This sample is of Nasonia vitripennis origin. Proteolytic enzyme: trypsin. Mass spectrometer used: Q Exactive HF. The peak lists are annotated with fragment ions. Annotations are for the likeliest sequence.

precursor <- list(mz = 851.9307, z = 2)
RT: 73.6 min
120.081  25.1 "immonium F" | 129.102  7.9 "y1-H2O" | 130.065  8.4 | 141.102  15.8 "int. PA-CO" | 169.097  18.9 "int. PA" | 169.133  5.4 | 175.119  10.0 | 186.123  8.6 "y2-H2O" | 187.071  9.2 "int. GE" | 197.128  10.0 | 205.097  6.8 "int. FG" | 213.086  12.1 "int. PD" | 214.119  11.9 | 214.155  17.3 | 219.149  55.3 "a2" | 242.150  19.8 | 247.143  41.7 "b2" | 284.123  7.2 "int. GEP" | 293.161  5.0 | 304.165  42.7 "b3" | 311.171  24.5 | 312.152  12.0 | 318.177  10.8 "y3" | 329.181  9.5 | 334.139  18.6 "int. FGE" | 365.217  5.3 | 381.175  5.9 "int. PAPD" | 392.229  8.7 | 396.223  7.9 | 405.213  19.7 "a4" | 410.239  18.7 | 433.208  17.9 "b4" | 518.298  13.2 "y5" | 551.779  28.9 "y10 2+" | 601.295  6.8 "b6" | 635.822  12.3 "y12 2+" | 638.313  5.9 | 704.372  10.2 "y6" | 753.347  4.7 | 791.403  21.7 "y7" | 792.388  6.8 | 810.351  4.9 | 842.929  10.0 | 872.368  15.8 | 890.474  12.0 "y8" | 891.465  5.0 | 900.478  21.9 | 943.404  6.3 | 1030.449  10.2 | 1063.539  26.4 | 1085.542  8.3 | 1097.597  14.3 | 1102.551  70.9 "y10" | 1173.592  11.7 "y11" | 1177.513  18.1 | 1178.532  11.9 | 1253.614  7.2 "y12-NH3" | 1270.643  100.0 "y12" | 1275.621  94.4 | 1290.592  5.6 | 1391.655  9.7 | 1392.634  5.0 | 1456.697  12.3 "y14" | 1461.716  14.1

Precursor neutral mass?
It comes to 1701.847 Da, via (m/z − 1.00728) × 2.

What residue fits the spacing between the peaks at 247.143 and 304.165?
A gap of 57.022 fits glycine (G), residue mass 57.021.

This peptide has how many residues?
Its length is 16 residues.

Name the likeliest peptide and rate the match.
VFGEPAPDVSWSINGK
Certainty: 90%